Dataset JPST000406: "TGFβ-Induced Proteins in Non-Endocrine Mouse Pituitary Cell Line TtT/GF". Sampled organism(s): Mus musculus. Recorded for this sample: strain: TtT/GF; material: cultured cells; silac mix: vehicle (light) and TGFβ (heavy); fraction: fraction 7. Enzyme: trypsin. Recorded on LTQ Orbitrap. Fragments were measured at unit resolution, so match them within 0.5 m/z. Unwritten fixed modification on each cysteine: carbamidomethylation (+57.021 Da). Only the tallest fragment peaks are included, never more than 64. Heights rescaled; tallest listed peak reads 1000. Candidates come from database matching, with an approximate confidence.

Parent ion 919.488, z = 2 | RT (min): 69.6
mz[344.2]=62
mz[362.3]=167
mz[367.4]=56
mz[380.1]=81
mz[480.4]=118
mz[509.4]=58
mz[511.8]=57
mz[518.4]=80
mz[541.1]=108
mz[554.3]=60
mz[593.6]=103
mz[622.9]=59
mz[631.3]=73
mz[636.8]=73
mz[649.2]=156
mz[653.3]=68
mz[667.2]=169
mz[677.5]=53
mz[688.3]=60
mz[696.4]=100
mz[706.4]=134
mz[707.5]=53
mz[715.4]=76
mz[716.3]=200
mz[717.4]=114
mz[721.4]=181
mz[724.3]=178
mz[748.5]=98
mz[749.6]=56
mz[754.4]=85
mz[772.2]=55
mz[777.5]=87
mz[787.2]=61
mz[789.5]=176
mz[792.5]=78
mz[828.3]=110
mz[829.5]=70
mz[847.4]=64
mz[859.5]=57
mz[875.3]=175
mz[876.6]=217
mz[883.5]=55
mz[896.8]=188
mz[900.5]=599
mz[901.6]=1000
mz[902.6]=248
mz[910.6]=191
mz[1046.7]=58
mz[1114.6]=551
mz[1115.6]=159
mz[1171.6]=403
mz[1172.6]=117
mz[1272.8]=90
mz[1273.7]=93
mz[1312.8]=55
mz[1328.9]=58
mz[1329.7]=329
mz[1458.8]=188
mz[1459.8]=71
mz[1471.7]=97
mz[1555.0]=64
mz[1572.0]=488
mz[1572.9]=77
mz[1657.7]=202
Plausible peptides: {"HEIEGTGPPQAQLLWR[Label:13C(6)]": 0.99}
PTMs: a heavy SILAC label on R16; Formula: C76[13C]6H126N24O24; Theoretical neutral mass: 1836.9578 Da; Explained intensity: 54%; Bond coverage: 11 of 15; Taxon: Mus musculus; Measured neutral mass: 1836.961 Da; Residues the ladder does not order: H1-E2, P8-Q10, Q12-L13
Assigned peaks:
* 380.1 = b3
* 480.4 = y3
* 636.8 = y11(2+)
* 649.2 = b6-H2O
* 667.2 = b6
* 696.4 = a7
* 706.4 = b7-H2O
* 707.5 = b7-H2O M+1
* 721.4 = y5
* 724.3 = b7
* 777.5 = y14-H2O(2+)
* 792.5 = y6
* 829.5 = b15(2+)
* 900.5 = b9-H2O
* 910.6 = p-H2O(2+)
* 1114.6 = y9
* 1115.6 = y9 M+1
* 1171.6 = y10
* 1172.6 = y10 M+1
* 1272.8 = y11
* 1312.8 = y12-NH3
* 1329.7 = y12
* 1458.8 = y13
* 1459.8 = y13 M+1
* 1471.7 = b14
* 1572.0 = y14
* 1572.9 = y14 M+1
* 1657.7 = b15